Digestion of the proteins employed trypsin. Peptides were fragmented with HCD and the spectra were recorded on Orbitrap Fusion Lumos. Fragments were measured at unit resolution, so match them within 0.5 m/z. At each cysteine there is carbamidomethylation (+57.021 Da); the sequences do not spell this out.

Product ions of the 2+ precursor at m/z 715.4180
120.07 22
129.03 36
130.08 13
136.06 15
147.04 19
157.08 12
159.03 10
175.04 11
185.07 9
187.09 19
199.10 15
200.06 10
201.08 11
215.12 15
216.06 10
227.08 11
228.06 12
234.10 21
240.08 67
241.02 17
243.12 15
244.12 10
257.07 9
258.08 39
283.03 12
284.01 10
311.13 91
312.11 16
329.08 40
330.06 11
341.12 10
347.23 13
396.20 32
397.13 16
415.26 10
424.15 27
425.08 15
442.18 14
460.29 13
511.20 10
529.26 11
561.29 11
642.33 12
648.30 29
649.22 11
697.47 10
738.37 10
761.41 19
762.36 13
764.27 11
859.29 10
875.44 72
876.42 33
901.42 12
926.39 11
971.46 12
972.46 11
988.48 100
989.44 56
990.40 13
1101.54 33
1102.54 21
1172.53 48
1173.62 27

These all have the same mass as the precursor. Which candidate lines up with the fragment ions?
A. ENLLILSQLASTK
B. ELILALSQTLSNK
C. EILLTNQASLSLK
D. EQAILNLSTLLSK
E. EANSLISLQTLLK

Candidate D.

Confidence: 0.99
Matched peaks:
147.04	y1
234.10	y2
347.23	y3
460.29	y4
561.29	y5
648.30	y6
761.41	y7
875.44	y8
988.48	y9
1101.54	y10
1172.53	y11
258.08	b2
329.08	b3
442.18	b4
129.03	y1-H2O
240.08	b2-H2O
311.13	b3-H2O
424.15	b4-H2O
764.27	b7-H2O
649.22	y6 13C
876.42	y8 13C
989.44	y9 13C
1102.54	y10 13C
1173.62	y11 13C